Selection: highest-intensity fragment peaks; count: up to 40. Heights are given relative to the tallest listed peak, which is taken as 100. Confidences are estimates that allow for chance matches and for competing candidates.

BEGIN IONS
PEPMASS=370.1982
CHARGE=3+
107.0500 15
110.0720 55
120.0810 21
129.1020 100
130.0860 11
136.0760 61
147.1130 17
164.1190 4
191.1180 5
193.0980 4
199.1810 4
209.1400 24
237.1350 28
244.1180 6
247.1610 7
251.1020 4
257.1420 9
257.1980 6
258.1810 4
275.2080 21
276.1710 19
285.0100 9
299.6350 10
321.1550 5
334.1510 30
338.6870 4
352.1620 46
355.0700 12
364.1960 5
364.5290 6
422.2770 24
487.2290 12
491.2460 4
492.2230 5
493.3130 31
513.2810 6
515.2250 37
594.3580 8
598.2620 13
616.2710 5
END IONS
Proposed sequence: HVDYTAFKK - 0.99
Modifications: none | Share of listed intensity explained: 85% | Bond coverage: 7 of 8 | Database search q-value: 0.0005 | Protein match: Lipoprotein (C7S16_3770, A0AAW9D4R8) | Taxon: Burkholderia thailandensis
Ions assigned: y1 at 147.1130, y2 at 275.2080, y3 at 422.2770, y4 at 493.3130, y4++ at 247.1610, y5 at 594.3580, b2 at 237.1350, b3 at 352.1620, b4 at 515.2250, b5 at 616.2710, y1-H2O at 129.1020, y1-NH3 at 130.0860, y2-H2O at 257.1980, y2-NH3 at 258.1810, b3-H2O at 334.1510, b5-H2O at 598.2620, b5-H2O++ at 299.6350, a2 at 209.1400, a4 at 487.2290, precursor-H2O+++ at 364.1960, internal-FK at 276.1710, imm H at 110.0720, imm F at 120.0810, imm Y at 136.0760

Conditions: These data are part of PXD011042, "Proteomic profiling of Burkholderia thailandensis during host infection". Species in the dataset: Homo sapiens and Burkholderia thailandensis. Sample conditions: extract: total lysate (input); fraction: gel band 9. The digest was prepared with trypsin. Spectra from Q Exactive.